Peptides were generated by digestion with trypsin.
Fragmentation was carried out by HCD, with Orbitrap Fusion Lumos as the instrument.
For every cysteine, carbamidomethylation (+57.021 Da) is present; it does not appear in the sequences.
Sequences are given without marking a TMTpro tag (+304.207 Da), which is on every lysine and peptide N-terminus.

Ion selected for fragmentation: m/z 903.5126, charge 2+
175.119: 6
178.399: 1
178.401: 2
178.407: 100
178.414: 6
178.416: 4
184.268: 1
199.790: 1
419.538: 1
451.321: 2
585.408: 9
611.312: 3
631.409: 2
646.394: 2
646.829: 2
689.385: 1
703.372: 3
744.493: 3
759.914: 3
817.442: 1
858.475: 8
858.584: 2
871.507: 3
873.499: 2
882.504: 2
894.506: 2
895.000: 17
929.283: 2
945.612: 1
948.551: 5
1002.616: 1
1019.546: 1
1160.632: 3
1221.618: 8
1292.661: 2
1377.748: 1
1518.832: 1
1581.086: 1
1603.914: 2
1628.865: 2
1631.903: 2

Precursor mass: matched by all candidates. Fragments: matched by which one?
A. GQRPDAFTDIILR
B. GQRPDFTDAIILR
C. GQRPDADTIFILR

GQRPDFTDAIILR, option B. Matched ions (b and y): 11 for A, 14 for B and 9 for C.

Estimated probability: 0.99
Fragment ions: 175.119 [y1] | 585.408 [y5] | 611.312 [b8++] | 646.394 [b3] | 646.829 [b9++] | 703.372 [b10++] | 759.914 [b11++] | 858.475 [b5] | 894.506 [prec-H2O++] | 895.000 [prec-NH3++] | 948.551 [y8] | 1160.632 [y10] | 1221.618 [b8] | 1292.661 [b9] | 1518.832 [b11] | 1603.914 [a12] | 1631.903 [b12]